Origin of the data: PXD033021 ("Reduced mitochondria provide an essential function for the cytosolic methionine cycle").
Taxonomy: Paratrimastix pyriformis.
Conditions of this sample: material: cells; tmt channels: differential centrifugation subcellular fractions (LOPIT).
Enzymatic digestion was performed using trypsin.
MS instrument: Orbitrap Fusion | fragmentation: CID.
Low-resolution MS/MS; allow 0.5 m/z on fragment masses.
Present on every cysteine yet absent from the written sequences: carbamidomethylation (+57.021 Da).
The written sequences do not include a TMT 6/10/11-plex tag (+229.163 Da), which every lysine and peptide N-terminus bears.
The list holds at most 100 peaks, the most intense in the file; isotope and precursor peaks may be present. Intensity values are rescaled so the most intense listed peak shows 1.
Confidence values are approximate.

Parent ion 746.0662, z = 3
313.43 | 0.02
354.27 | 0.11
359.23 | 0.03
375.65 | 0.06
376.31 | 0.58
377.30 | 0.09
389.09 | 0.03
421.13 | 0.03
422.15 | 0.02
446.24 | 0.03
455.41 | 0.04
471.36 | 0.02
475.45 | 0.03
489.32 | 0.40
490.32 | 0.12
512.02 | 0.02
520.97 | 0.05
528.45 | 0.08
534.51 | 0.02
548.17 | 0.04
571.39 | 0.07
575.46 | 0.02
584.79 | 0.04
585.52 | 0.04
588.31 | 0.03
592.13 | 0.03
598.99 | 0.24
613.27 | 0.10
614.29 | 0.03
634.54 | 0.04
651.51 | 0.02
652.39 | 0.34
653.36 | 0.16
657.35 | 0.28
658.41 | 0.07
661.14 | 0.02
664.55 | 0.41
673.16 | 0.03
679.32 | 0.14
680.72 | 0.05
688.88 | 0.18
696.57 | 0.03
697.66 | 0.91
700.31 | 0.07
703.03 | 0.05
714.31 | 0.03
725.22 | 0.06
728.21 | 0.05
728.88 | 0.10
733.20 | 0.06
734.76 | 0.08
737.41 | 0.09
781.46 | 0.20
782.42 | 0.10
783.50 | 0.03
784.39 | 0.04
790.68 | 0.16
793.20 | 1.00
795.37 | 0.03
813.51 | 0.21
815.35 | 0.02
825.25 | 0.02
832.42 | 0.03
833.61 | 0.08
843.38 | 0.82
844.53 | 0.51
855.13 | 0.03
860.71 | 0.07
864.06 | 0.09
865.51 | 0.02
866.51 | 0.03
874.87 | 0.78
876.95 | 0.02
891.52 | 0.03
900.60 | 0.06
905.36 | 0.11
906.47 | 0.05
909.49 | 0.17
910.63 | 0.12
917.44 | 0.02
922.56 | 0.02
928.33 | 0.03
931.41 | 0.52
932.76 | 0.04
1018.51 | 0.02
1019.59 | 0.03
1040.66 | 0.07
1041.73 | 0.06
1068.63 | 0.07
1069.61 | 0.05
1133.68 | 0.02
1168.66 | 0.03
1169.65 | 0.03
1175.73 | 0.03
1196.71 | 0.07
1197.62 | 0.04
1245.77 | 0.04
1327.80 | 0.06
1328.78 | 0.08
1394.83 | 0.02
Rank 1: AAGVEWPQQMQEYLK
Estimated confidence: 0.99
Mods: only the fixed ones; Formula: C96[13C]8H160N22[15N]2O28S; Precursor mass error: +0.2 ppm; Share of listed intensity explained: 72%; Bond coverage: 10 of 14; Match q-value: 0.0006; Measured neutral mass: 2235.177 Da; Order not fixed by the main ion series: A1-V4, P7-Q8
Matched peaks:
ion	m/z
y1+	376.31
y2+	489.32
y3+	652.39
y4+	781.46
y5+	909.49
y7+	1168.66
y7++	584.79
y9++	697.66
y10++	790.68
b4+	528.45
b5+	657.35
b6+	843.38
b8+	1068.63
b9+	1196.71
b9++	598.99
b10++	664.55
b12++	793.20
b13++	874.87
b14++	931.41
y1-NH3+	359.23
y5-H2O+	891.52
b2-H2O+	354.27
y1+ iso1	377.30
y2+ iso1	490.32
y3+ iso1	653.36
b5+ iso1	658.41
y4+ iso1	782.42
b6+ iso1	844.53
y5+ iso1	910.63
b8+ iso1	1069.61
b9+ iso1	1197.62